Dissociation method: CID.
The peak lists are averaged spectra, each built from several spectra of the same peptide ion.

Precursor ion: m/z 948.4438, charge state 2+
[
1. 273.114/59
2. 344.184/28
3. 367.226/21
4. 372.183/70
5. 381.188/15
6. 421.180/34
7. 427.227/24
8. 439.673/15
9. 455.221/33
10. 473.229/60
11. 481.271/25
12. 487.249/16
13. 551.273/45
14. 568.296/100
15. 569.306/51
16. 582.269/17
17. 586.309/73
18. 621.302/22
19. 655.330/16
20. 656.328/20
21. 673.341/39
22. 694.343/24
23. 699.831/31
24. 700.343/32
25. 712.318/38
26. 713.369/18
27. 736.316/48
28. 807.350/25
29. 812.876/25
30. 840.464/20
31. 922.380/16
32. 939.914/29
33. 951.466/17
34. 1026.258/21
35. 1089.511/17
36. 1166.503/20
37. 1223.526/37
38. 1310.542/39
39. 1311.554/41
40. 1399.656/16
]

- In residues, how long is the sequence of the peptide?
  The peptide has 18 residues.

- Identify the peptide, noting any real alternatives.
  SNAVTISGPFDADTVC(+57.02)NK - near certain, 99%

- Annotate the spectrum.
  273.114: b3
344.184: a4
372.183: b4
421.180: y3
455.221: b5-H2O
473.229: b5
568.296: b6-H2O
569.306: b6-H2O M+1
586.309: b6
621.302: y5
655.330: b7-H2O
656.328: b7-NH3
673.341: b7
712.318: y13^2+
736.316: y6
807.350: y7
922.380: y8
939.914: p-NH3^2+
1089.511: b11
1166.503: y10
1223.526: y11
1310.542: y12
1311.554: y12 M+1

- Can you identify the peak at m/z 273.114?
  The ion observed at m/z 273.114 is b3. It represents the first 3 residues (SNA), charge 1+.